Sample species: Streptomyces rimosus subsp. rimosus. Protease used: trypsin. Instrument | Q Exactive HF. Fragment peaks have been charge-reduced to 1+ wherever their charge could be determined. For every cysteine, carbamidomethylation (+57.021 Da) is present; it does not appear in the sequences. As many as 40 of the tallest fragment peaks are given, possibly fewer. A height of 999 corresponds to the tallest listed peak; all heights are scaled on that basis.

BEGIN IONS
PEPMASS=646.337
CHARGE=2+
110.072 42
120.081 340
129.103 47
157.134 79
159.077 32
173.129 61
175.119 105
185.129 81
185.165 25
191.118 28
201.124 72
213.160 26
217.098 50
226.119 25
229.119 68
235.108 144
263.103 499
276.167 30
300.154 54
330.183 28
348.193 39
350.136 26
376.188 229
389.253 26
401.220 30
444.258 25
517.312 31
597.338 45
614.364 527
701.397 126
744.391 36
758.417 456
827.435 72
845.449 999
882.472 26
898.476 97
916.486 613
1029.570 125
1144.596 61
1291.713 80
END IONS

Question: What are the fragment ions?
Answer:
m/z 175.119: y1
m/z 276.167: y2
m/z 389.253: y3
m/z 517.312: y5
m/z 614.364: y6
m/z 701.397: y7
m/z 758.417: y8
m/z 845.449: y9
m/z 916.486: y10
m/z 1029.570: y11
m/z 1144.596: y12
m/z 263.103: b2
m/z 376.188: b3
m/z 597.338: y6-NH3
m/z 827.435: y9-H2O
m/z 898.476: y10-H2O
m/z 235.108: a2
m/z 348.193: a3
m/z 157.134: internal LA-CO
m/z 159.077: internal AS
m/z 185.129: internal LA
m/z 201.124: internal DL-CO
m/z 226.119: internal PGA
m/z 229.119: internal DL
m/z 300.154: internal DLA
m/z 120.081: imm. F

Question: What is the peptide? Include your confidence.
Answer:
* FDLASGSPGALTR: 99%

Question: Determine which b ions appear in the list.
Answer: b2 and b3.

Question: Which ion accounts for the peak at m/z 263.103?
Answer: m/z 263.103 is assigned as b2, that is, the first 2 residues (FD), charge 1+.

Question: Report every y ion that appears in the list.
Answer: y1, y2, y3, y5, y6, y7, y8, y9, y10, y11 and y12.

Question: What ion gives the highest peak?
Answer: m/z 845.449, ion y9, the last 9 residues (SGSPGALTR), charge 1+.